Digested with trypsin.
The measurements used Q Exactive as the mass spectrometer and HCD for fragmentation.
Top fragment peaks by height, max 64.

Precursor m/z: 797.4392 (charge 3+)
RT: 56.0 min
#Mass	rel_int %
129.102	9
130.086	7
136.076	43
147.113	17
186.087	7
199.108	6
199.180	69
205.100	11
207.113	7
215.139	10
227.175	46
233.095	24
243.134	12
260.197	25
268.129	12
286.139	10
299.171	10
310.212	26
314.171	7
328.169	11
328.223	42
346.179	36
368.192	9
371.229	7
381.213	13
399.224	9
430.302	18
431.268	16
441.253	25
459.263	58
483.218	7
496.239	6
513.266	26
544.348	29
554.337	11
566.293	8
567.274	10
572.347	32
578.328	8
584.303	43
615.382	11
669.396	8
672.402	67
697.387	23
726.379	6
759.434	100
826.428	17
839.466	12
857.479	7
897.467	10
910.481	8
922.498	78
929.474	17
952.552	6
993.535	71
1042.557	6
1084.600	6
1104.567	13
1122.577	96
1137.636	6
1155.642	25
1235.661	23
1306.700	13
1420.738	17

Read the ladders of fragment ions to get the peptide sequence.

The precursor is at m/z 797.4392, its charge is 3+, and its neutral mass is 2389.296 Da.

y series, reading in from the C-terminus, initial value water plus a proton (19.018):
y1 147.113: +128.095 = K
y2 260.197: +113.084 = L/I
y4 430.302: +170.105 = a gap, perhaps A + V, or G + L/I
y5 544.348: +114.046 = N
y6 615.382: +71.034 = A
y7 672.402: +57.020 = G
y8 759.434: +87.032 = S
y9 922.498: +163.064 = Y
y10 993.535: +71.037 = A
y11 1122.577: +129.042 = E
y12 1235.661: +113.084 = L/I
y13 1306.700: +71.039 = A
y14 1420.738: +114.038 = N
Subtracting the last y ion from MH+: 969.57 = a gap that this step does not resolve

b series, read from the N-terminus, beginning at a proton (1.007):
b2 227.175: +226.168 = a gap consistent with L/I + L/I
b3 328.223: +101.048 = T
b4 459.263: +131.040 = M
b5 572.347: +113.084 = L/I
b6 669.396: +97.049 = P
b8 857.479: +188.083 = a gap, perhaps S + T
b10 1084.600: +227.121 = a gap, perhaps A + R, or L/I + N, or Q + V
b11 1155.642: +71.042 = A

The complement of y 1420.738 lies 113.09 from b 857.479: L/I

That gives [gap 226.168]TMLP[gap 188.083]LNALEAYSGAN[gap 170.105]LK; these steps do not settle the rest. Leu and Ile weigh the same, so both are written L.

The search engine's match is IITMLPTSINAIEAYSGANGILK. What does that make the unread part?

226.168 Da is II, whose residues add up to 226.168.
188.083 Da is TS, whose residues add up to 188.080.
170.105 Da is GI, whose residues add up to 170.106.
Its calculated mass is 2389.293 Da, and the precursor gives 2389.296.

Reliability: 99%
Fragment matches:
y1-18 129.102
y1-17 130.086
imm(Y) 136.076
y1 147.113
NA internal 186.087
PT internal 199.108
a2 199.180
TM-28 internal 205.100
IT internal 215.139
b2 227.175
TM internal 233.095
IE internal 243.134
y2 260.197
PTS-18 internal 268.129
PTS internal 286.139
INA internal 299.171
b3-18 310.212
AIE internal 314.171
ITM-18 internal 328.169
b3 328.223
ITM internal 346.179
LPTS internal 399.224
y4 430.302
a4 431.268
b4-18 441.253
b4 459.263
PTSIN internal 513.266
y5 544.348
b5-18 554.337
b5 572.347
PTSINA internal 584.303
y6 615.382
b6 669.396
y7 672.402
y8 759.434
b8-18 839.466
b8 857.479
y9 922.498
b9-18 952.552
y10 993.535
b10 1084.600
y11-18 1104.567
y11 1122.577
b11-18 1137.636
b11 1155.642
y12 1235.661
y13 1306.700
y14 1420.738